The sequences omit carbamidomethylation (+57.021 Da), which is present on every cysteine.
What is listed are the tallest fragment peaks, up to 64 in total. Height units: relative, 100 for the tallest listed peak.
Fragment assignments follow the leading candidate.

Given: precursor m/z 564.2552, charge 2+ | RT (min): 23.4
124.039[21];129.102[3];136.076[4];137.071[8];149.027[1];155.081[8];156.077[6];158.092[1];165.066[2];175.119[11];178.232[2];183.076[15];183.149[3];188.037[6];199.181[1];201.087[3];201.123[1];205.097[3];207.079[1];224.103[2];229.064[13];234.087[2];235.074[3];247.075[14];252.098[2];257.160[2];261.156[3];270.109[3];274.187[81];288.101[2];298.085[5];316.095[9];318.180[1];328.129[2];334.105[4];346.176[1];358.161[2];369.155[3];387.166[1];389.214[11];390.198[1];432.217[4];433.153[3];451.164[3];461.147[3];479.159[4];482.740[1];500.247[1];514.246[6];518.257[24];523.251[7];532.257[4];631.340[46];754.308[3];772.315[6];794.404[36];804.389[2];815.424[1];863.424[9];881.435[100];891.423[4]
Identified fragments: 175.119 is y1 +R; 274.187 is y2 +V; 389.214 is y3 +D; 518.257 is y4 +E; 631.340 is y5 +L; 794.404 is y6 +Y; 881.435 is y7 +S; 247.075 is b2 +(ac)-GM(ox); 334.105 is b3 +S; 158.092 is y1-NH3; 257.160 is y2-NH3; 500.247 is y4-H2O; 863.424 is y7-H2O; 432.217 is y7-H2O^2; 183.076 is b2-CH4SO; 229.064 is b2-H2O; 270.109 is b3-CH4SO; 316.095 is b3-H2O; 479.159 is b4-H2O; 532.257 is p-CH4SO^2; 207.079 is internal-M(ox)S-CO; 235.074 is internal-M(ox)S; 358.161 is internal-LED; 136.076 is Imm-Y
ID: (ac)-GM(ox)SYLEDVR 0.90
Formula: C47H74N12O18S
Matched intensity: 75%
Bond coverage: 7 of 8
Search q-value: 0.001

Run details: Sample source (organism): Homo sapiens. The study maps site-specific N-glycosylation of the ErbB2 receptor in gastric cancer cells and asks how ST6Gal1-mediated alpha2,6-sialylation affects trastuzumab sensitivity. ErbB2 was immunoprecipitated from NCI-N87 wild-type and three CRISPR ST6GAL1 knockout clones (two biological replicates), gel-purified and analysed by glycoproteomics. Sample conditions: material: ErbB2 immunoprecipitate, gel band. Digested with trypsin. The peptide ions were fragmented by HCD; the mass spectrometer was Orbitrap Fusion.